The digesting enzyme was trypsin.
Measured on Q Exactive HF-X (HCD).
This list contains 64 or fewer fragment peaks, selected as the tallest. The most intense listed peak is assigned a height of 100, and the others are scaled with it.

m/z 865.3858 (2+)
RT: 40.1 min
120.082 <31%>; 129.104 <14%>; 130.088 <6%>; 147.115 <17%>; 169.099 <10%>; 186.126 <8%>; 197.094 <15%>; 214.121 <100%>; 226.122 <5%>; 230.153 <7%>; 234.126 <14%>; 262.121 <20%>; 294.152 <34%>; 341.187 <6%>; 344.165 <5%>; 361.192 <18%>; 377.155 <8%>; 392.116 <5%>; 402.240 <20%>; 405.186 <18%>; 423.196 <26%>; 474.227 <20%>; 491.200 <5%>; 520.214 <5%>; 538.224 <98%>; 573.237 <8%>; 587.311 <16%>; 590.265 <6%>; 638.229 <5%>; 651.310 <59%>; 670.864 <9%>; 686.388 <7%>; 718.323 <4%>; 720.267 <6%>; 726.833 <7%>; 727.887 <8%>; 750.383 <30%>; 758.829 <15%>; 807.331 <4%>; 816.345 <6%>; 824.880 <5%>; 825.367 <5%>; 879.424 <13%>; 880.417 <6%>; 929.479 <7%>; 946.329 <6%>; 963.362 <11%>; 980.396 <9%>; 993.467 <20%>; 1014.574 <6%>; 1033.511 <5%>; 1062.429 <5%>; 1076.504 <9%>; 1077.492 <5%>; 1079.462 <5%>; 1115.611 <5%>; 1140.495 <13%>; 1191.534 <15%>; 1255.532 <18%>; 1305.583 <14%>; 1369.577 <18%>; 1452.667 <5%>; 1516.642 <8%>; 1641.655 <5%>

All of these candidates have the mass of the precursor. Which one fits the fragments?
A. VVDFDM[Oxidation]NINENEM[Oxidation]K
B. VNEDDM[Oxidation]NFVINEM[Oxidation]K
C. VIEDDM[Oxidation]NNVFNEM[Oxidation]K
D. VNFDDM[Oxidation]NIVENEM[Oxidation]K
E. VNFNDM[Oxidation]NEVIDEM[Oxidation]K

The answer is E.

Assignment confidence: 99%
Annotation: 214.121 b2, 538.224 y4, 651.310 y5, 294.152 y2, 120.082 imm(F), 750.383 y6, 423.196 y3, 474.227 y4-64, 262.121 int(NF), 993.467 y8, 1369.577 y11, 405.186 y3-18, 1255.532 y10, 361.192 b3, 147.115 y1, 587.311 y5-64, 197.094 b2-17, 758.829 y12^2+, 1191.534 y10-64, 129.104 y1-18, 234.126 int(NF-28), 1305.583 y11-64, 879.424 y7, 963.362 b8-17, 1076.504 y9-64, 980.396 b8, 573.237 b5-17, 186.126 a2, 1516.642 y12, 230.153 y2-64, 726.833 y12-64^2+, 130.088 y1-17, 590.265 b5, 520.214 y4-18, 1062.429 b9-17, 344.165 b3-17, 392.116 int(DEM[Oxidation]), 1079.462 b9, 807.331 y13-17^2+